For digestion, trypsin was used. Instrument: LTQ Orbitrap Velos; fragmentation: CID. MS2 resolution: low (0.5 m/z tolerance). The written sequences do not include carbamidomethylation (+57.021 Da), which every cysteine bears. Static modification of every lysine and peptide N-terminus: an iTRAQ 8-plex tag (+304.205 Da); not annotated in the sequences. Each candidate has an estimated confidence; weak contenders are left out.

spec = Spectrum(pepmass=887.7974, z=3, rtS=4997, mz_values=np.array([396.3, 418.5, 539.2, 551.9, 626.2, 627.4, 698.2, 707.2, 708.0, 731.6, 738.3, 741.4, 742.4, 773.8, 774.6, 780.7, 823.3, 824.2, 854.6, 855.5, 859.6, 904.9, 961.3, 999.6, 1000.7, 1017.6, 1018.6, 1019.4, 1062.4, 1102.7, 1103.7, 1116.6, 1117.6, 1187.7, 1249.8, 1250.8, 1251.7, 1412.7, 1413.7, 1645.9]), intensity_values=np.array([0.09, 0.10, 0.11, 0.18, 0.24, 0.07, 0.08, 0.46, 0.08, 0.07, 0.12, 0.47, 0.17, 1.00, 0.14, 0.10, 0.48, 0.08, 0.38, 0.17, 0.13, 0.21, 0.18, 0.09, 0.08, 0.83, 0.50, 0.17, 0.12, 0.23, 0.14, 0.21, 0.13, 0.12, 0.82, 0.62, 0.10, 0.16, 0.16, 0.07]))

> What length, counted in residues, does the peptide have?
Length: 20 residues.

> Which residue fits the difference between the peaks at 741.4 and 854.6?
With a residue mass of 113.1, leucine or isoleucine (L/I) matches the gap of 113.2.

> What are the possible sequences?
ISLLQNEFPQAVYIDSYNSR [almost certain]

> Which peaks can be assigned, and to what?
418.5 (b1); 551.9 (b7 2+); 626.2 (y5); 627.4 (y5 iso1); 707.2 (y12 2+); 731.6 (b4); 738.3 (b10 2+); 741.4 (y6); 742.4 (y6 iso1); 773.8 (b11 2+); 780.7 (y13 2+); 823.3 (b12 2+); 854.6 (y7); 855.5 (y7 iso1); 859.6 (b5); 904.9 (b13 2+); 961.3 (b14 2+); 999.6 (y8-H2O); 1017.6 (y8); 1018.6 (y8 iso1); 1062.4 (b16 2+); 1102.7 (b7); 1103.7 (b7 iso1); 1116.6 (y9); 1117.6 (y9 iso1); 1187.7 (y10); 1249.8 (b8); 1250.8 (b8 iso1); 1412.7 (y12); 1413.7 (y12 iso1)

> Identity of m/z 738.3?
Assignment for m/z 738.3: b10 2+, i.e. the first 10 residues (ISLLQNEFPQ), charge 2+.

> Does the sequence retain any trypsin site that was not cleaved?
Count: 0.

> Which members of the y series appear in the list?
y5, y6, y7, y8, y9, y10, y12 and y13.